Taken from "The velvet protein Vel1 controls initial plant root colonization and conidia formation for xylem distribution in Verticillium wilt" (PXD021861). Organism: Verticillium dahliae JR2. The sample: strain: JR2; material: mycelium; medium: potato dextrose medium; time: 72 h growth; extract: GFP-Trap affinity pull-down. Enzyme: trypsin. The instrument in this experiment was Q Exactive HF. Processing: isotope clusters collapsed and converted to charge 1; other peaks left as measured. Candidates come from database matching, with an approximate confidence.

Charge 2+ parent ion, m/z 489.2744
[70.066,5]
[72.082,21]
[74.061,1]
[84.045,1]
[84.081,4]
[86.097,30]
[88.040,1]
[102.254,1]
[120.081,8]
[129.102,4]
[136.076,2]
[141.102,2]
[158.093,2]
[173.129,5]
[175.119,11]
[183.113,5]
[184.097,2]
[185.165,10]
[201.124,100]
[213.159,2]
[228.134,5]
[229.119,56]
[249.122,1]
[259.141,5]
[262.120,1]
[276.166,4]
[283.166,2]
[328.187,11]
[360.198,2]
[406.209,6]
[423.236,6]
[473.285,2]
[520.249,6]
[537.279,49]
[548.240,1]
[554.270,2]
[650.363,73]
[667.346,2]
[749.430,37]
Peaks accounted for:
72.082 immonium V
74.061 immonium T
86.097 immonium L/I
88.040 a1
120.081 immonium F
158.093 y1-NH3
175.119 y1
185.165 internal LV-CO
201.124 a2
213.159 internal LV
228.134 internal IN
229.119 b2
249.122 internal FT
259.141 y2-NH3
262.120 internal NF
276.166 y2
328.187 b3
406.209 y3-NH3
423.236 y3
520.249 y4-NH3
537.279 y4
650.363 y5
749.430 y6
Plausible peptides:
1. DLVINFTR | 99%
Chemical formula: C44H72N12O13; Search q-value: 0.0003; Protein match: Nuclear movement protein nudC (BJF96_g841, A0A2J8EES7); Location: 50-57; Protein's organism: Verticillium dahliae; Precursor neutral mass: 976.534 Da; Stretches of unproven order: D1-L2